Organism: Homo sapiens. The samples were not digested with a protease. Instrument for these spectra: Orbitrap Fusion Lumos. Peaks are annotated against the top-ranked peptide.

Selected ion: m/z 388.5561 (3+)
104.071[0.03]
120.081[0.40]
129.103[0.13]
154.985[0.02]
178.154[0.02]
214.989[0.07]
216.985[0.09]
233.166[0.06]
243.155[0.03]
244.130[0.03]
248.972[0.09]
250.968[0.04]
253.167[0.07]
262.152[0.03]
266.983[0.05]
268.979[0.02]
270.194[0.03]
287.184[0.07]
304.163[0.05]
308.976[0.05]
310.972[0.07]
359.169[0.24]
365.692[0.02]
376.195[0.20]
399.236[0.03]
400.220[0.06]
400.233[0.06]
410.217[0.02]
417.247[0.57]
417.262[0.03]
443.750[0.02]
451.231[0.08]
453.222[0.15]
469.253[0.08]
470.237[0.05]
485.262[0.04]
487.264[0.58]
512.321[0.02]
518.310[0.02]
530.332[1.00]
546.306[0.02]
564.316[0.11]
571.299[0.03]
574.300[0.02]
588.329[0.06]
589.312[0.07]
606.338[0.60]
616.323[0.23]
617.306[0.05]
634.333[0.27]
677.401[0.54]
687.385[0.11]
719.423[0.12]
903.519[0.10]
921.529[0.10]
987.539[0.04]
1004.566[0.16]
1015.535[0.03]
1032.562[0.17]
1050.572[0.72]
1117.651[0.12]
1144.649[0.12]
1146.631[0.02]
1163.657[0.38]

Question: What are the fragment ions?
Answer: 417.247 y3 +REL; 530.332 y4 +I; 677.401 y5 +F; 359.169 b3 +SRD; 487.264 b4 +K; 634.333 b5 +F; 903.519 b7 +IR; 1032.562 b8 +E; 399.236 y3-H2O; 400.220 y3-NH3; 512.321 y4-H2O; 469.253 b4-H2O; 470.237 b4-NH3; 616.323 b5-H2O; 617.306 b5-NH3; 443.750 b7-NH3++; 1015.535 b8-NH3; 606.338 a5; 1004.566 a8; 1163.657 precursor; 244.130 int DK; 270.194 int IR; 400.233 int RDK; 417.262 int FIR; 546.306 int FIRE; 120.081 immonium F

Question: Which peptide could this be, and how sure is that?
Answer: SRDKFIREL
Estimated confidence: almost certain, 99%

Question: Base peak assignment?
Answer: The identity of the m/z 530.332 peak is y4: the last 4 residues (IREL), charge 1+.